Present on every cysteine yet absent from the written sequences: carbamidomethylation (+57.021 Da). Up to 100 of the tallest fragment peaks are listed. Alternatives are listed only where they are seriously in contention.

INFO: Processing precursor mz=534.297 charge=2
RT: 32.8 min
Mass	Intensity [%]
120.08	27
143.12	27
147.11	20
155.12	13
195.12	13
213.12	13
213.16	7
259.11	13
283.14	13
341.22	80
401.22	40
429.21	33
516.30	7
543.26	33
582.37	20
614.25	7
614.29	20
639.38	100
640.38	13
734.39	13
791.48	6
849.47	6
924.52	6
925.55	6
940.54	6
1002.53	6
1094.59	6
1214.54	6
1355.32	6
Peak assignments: 639.38 -> y7, 341.22 -> y3, 401.22 -> a4, 429.21 -> b4, 543.26 -> b6, 147.11 -> y1, 582.37 -> y6, 614.29 -> b7, 195.12 -> PP internal, 259.11 -> b2
ID: [Gln->pyro-Glu]-QFGIGGALPPK (99%)
Chemical formula: C51H78N12O13
Monoisotopic mass: 1066.5811 Da
Intensity explained: 66%
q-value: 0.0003
Observed mass: 1066.579 Da
Residues whose order the peaks leave open: Q1-F2, G3-I4

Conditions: The sample analysed here came from Cicer arietinum. Protease for the digest: trypsin. MS used: TripleTOF 6600.